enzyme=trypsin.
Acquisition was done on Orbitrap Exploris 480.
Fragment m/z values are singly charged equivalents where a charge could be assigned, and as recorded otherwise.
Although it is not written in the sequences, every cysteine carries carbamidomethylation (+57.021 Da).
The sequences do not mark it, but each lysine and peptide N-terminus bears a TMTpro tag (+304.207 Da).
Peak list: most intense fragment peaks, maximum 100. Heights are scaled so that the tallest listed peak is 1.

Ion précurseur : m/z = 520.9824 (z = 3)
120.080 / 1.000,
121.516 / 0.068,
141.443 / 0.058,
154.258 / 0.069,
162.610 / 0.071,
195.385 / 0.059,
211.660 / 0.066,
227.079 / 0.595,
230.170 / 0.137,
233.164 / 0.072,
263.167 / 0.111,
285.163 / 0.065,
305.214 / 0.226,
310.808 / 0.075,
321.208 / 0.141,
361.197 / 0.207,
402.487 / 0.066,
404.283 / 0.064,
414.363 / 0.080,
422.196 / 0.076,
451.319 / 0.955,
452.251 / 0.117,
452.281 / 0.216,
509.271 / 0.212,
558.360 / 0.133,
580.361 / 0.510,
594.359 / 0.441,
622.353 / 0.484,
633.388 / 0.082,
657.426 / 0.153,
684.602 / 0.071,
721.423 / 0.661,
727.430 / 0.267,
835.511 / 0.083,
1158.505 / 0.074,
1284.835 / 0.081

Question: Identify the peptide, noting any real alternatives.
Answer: M(ox)GIVLFEK 99%

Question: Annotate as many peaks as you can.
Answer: immonium F 120.080, whole tag 305.214, y1+ 451.319, b1+ 452.251, b2+ 509.271, b3-CH4SO+ 558.360, y2+ 580.361, a3+ 594.359, b3+ 622.353, b4-CH4SO+ 657.426, b4+ 721.423, y3+ 727.430

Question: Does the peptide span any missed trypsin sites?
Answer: There are none.

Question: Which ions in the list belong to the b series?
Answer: b1, b2, b3 and b4.

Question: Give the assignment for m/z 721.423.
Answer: m/z 721.423 is identified as b4+, representing the first 4 residues (MGIV), charge 1+.